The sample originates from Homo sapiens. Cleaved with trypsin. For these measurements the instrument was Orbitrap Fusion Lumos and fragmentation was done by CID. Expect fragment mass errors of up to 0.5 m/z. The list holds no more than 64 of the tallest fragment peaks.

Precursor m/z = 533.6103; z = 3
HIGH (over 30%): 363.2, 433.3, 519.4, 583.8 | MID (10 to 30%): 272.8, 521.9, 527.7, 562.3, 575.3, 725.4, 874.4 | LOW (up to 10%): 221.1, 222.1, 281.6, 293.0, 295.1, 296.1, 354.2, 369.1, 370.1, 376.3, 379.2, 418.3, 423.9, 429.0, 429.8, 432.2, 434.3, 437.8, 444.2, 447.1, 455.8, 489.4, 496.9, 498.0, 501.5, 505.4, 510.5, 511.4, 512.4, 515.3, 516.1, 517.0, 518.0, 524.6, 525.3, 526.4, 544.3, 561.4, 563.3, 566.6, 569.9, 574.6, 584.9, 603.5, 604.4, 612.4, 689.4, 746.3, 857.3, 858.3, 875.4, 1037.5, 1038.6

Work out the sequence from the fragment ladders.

At charge 3+, a precursor m/z of 533.6103 gives a neutral mass of 1597.809 Da.

From the C-terminus, the y series, with water plus one proton (19.018) as its origin:
y1 376.3: +357.3 = K(+229.16)
y2 433.3: +57.0 = G
y3 562.3: +129.0 = E
y4 725.4: +163.1 = Y
Subtracting the last y ion from MH+: 873.4 = a gap that this step does not resolve

b ions in order from the N-terminus, measured from a proton (1.007):
b 379.2: +378.2 = a gap that this step does not resolve
b 526.4: +147.2 = F
b 689.4: +163.0 = Y
b 746.3: +56.9 = G
b 874.4: +128.1 = Q
b 1037.5: +163.1 = Y
Last b -> MH+ - H2O (whole peptide): 543.3 = a gap (could be K(+229.16) + W, in either order)

That gives <378.2>FYGQYEGK[TMT6plex]; these steps do not settle the rest.

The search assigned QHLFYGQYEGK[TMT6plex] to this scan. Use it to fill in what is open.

378.2: QHL, 378.202 by calculation
The peptide's calculated mass is 1597.809 Da.

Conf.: 0.99
Annotated peaks: y4 2+ (363.2), y1 (376.3), b3 (379.2), y2 (433.3), y2 iso1 (434.3), b7 2+ (437.8), y6 2+ (455.8), b8 2+ (519.4), b4 (526.4), prec-H2O 3+ (527.7), y3-H2O (544.3), y3 (562.3), y3 iso1 (563.3), b9 2+ (583.8), b10 2+ (612.4), b5 (689.4), y4 (725.4), b6 (746.3), b7 (874.4), b7 iso1 (875.4), b8 (1037.5), b8 iso1 (1038.6)